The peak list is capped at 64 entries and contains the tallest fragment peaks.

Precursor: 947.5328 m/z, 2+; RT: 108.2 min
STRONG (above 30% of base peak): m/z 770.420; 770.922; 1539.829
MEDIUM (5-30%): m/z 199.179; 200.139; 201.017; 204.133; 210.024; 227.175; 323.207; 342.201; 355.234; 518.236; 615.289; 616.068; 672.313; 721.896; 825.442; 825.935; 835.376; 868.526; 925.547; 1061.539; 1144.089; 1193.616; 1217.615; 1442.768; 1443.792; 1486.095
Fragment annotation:
199.179  a2
204.133  y2
227.175  b2
323.207  internal PPK
355.234  b3
518.236  y5
615.289  y6
672.313  y7
721.896  y14 2+
770.420  y15 2+
770.922  y15 2+ isotope
825.935  y16-NH3 2+
835.376  y8
1061.539  y10
1217.615  y12
1442.768  y14
1539.829  y15
Possible sequences:
* LLQPPKGVLLYGPPGC(cam)GK (firm, 99%)
PTMs: carbamidomethylation on C16
Elemental formula: C88H144N22O22S
Calculated monoisotopic mass: 1893.0546 Da
Precursor mass error: -1.9 ppm
Matched intensity: 79%
Measured neutral mass: 1893.051 Da
Order taken from the database: P5-K6, G7-V8, P14-C16, G17-K18

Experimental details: The study covers Homo sapiens and Mus musculus. The protein sample was treated with trypsin for digestion. Acquired on Q Exactive.